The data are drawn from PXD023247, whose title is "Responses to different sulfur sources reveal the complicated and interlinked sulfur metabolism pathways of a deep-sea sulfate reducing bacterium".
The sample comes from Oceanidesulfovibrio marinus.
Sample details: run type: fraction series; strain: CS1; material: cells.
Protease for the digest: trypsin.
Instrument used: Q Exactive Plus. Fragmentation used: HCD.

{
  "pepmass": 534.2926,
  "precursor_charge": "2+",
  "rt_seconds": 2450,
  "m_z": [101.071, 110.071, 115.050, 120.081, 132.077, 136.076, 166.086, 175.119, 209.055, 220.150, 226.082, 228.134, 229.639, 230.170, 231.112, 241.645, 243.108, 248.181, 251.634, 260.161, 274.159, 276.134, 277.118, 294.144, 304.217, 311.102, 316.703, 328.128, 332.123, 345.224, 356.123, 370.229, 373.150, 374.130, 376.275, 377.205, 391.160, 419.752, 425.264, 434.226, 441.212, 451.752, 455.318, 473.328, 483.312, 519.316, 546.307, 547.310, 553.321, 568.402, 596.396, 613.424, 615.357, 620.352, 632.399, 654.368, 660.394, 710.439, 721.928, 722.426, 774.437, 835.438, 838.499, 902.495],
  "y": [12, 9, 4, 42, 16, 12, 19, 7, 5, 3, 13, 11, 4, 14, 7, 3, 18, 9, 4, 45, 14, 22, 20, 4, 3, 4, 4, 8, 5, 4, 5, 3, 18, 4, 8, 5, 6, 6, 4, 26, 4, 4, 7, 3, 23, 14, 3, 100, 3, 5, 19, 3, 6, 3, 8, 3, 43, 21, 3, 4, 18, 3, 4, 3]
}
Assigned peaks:
166.086: y1
294.144: y2
377.205: b1
434.226: b2
547.310: b3
660.394: b4
774.437: b5
902.495: b6
276.134: y2-H2O
277.118: y2-NH3
391.160: y3-NH3
370.229: b2-CH4SO
483.312: b3-CH4SO
596.396: b4-CH4SO
710.439: b5-CH4SO
838.499: b6-CH4SO
519.316: a3
632.399: a4
228.134: IN internal
243.108: NQ internal
101.071: immonium Q
120.081: immonium F
230.170: whole tag
Peptide call: [+229.1629]-M[+15.9949]GLINQF
Chance of being right: 0.99
Mods: a TMT 6/10/11-plex tag on the N-terminus and oxidation on M1
Molecular formula: C45[13C]4H79N10[15N]O13S
Bond coverage: 6 of 6
Neutral mass: 1066.571 Da
Peptide ends: one end was not made by the enzyme
Residues the ladder does not order: none